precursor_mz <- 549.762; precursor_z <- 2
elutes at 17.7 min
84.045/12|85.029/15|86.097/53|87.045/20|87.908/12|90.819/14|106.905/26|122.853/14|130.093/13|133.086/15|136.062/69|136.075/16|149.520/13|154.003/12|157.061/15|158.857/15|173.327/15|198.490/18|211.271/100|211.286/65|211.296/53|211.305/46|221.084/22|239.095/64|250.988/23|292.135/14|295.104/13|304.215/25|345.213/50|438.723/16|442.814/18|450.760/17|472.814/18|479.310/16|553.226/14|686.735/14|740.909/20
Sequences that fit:
  SATM(ox)SM(ox)IPTK: 60%
Neutral mass: 1097.509 Da
Peak labels: 86.097 (L/I immonium), 345.213 (y3)

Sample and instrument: The origin of the sample is Cupriavidus necator H16. Sample details: strain: H16 (DSM 428); genome: GCA_000009285.2; material: whole cells; setting: chemostat steady state; medium: minimal medium, ammonium limitation (fructose carbon source); dilution rate: 0.25 per hour. Digest: trypsin. The fragmentation method was HCD, and the measurements were made on Q Exactive HF.